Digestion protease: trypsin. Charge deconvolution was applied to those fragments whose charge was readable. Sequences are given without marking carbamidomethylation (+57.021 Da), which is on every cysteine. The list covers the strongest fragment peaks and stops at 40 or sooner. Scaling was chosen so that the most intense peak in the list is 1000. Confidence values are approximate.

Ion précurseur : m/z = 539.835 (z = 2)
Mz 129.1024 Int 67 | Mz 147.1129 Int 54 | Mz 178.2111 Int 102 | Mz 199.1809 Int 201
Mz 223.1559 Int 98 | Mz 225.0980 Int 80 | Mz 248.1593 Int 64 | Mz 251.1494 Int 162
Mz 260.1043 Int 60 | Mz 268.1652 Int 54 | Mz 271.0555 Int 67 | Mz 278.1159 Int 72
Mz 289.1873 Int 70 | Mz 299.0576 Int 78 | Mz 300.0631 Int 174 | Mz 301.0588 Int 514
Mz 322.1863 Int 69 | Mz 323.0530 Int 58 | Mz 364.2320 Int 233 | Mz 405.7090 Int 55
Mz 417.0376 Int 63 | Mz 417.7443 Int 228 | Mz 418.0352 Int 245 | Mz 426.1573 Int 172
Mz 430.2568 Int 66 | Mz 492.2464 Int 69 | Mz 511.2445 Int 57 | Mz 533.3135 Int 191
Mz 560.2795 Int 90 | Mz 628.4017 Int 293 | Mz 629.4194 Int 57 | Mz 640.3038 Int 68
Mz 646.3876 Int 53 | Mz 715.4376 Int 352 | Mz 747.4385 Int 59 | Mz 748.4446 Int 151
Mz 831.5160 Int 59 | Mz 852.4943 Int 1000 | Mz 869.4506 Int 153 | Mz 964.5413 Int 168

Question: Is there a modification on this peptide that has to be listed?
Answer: No, none.

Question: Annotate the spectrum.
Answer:
147.1129,y1
248.1593,y2
628.4017,y6
715.4376,y7
852.4943,y8
364.2320,b3
831.5160,b8
129.1024,y1-H2O
417.7443,y8-H2O++
199.1809,a2
223.1559,internal-IH-CO
225.0980,internal-HS
251.1494,internal-IH
268.1652,internal-PAV

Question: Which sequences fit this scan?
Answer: IIHSPAVLTK
Confidence: 95%

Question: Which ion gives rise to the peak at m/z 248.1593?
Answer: The signal at m/z 248.1593 corresponds to y2, namely the last 2 residues (TK), charge 1+.

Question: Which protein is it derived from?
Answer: ATP-dependent RNA helicase DHX30-like (LOC113499703, A0A7E5W767, Trichoplusia ni), residues 241 to 250.

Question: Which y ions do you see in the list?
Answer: y1, y2, y6, y7 and y8.

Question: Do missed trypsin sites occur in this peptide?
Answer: Zero missed sites.